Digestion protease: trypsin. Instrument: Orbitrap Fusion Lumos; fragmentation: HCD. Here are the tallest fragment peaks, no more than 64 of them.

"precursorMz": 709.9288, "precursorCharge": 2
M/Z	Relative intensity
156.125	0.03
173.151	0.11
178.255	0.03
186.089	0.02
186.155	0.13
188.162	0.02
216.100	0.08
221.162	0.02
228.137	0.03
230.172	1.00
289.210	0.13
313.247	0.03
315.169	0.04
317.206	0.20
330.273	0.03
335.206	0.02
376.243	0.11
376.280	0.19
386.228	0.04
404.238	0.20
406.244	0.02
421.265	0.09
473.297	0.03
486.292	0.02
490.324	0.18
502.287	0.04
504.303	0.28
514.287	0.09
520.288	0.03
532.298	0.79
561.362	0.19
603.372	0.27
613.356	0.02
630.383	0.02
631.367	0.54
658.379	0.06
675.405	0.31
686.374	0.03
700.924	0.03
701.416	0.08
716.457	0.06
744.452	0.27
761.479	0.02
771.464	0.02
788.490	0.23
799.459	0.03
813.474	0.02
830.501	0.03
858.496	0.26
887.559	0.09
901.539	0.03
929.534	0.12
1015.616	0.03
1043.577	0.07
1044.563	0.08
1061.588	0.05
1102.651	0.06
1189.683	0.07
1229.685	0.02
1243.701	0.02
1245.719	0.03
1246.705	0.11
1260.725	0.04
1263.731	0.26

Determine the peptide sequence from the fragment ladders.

Precursor: m/z 709.9288; charge: 2+; neutral mass: 1417.843 Da.

y ladder, starting at 19.018 for water plus a proton, read from the C-terminus:
y1 376.280: +357.262 = K(+229.16)
y2 490.324: +114.044 = N
y3 561.362: +71.038 = A
y4 675.405: +114.043 = N
y5 788.490: +113.085 = L/I
y6 887.559: +99.069 = V
y7 1015.616: +128.057 = Q
y8 1102.651: +87.035 = S
Delta (MH+ - last y): 316.20 = S with the terminal +229.16

b ladder, read from the N-terminal end, beginning with a proton (1.007):
b1 317.206: +316.199 = S with the terminal +229.16
b2 404.238: +87.032 = S
b3 532.298: +128.060 = Q
b4 631.367: +99.069 = V
b5 744.452: +113.085 = L/I
b6 858.496: +114.044 = N
b7 929.534: +71.038 = A
b8 1043.577: +114.043 = N
Taking water and the last b ion from MH+ leaves 357.26 = K(+229.16)

This spectrum was matched to (tmt)-SSQVINANK(tmt), which has a computed mass of 1417.829 Da. Telling L from I takes more than these masses.

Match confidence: very high, 99%
Peaks accounted for: 376.280: y1 | 490.324: y2 | 561.362: y3 | 675.405: y4 | 788.490: y5 | 887.559: y6 | 1015.616: y7 | 1102.651: y8 | 317.206: b1 | 404.238: b2 | 532.298: b3 | 631.367: b4 | 744.452: b5 | 858.496: b6 | 929.534: b7 | 1043.577: b8 | 473.297: y2-NH3 | 658.379: y4-NH3 | 771.464: y5-NH3 | 386.228: b2-H2O | 514.287: b3-H2O | 613.356: b4-H2O | 289.210: a1 | 376.243: a2 | 504.303: a3 | 603.372: a4 | 716.457: a5 | 830.501: a6 | 901.539: a7 | 700.924: parent-H2O^2 | 701.416: parent-NH3^2 | 186.089: internal-NA | 216.100: internal-SQ | 228.137: internal-QV | 315.169: internal-SQV | 230.172: tag ion